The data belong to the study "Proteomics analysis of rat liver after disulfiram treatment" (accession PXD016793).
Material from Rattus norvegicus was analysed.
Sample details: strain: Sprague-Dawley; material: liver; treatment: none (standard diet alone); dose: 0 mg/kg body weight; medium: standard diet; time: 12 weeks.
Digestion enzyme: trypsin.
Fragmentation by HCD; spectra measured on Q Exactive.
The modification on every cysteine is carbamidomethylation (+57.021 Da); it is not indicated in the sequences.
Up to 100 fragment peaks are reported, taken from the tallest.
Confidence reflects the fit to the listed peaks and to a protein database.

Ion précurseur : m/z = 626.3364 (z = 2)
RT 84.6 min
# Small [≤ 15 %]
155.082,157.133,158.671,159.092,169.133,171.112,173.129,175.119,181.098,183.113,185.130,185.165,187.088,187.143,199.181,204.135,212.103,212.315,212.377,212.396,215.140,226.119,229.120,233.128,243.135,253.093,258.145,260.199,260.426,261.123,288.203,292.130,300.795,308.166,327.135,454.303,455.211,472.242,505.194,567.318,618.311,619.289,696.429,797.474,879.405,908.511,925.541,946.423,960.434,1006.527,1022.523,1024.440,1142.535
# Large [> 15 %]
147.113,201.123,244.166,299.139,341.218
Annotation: 341.218 y3, 299.139 a2, 244.166 y2, 147.113 y1, 797.474 y7, 925.541 y8, 215.140 internal TI, 243.135 internal IE, 327.135 b2, 908.511 y8-NH3, 292.130 internal YQ, 472.242 internal QTIE, 454.303 y4, 696.429 y6, 187.143 internal TI-CO
Sequence: YYQTIEIPPK
Chance of being right: 0.99
PTMs: none | Molecular formula: C60H90N12O17 | Error: +2.8 ppm | Matched intensity: 54% | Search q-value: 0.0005 | Protein: Complement C3 (C3, P01026) | Protein's organism: Rattus norvegicus | Observed mass: 1250.658 Da | Order not shown by the fragments: I5-E6